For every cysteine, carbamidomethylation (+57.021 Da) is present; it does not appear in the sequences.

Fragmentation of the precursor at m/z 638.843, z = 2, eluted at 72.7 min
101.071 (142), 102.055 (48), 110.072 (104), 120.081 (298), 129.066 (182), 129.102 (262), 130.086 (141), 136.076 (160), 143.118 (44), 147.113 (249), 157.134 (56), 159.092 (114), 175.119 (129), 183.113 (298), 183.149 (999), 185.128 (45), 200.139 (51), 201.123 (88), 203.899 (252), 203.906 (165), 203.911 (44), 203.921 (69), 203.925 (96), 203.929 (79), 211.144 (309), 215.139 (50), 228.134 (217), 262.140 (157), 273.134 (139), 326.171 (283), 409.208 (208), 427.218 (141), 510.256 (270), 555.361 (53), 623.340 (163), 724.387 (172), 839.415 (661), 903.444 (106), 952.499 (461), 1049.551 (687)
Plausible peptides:
* GAVPLDTLTFDK (0.99)
Chemical formula: C58H93N13O19
Intensity explained: 74%
Cleavages seen: 10 of 11
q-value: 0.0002
Measured neutral mass: 1275.671 Da
What each peak is:
- int PL-CO, 183.149
- y9, 1049.551
- y7, 839.415
- y8, 952.499
- int PL, 211.144
- F immonium, 120.081
- int PLD, 326.171
- y4, 510.256
- y1-H2O, 129.102
- y1, 147.113
- b3, 228.134
- y3, 409.208
- b2, 129.066
- y6, 724.387
- y5, 623.340
- y2, 262.140
- a2, 101.071
- y1-NH3, 130.086
- int PLDT, 427.218
- a3, 200.139
- int TL, 215.139

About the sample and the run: The peptides come from proteins digested with trypsin. Analysis was carried out on Q Exactive.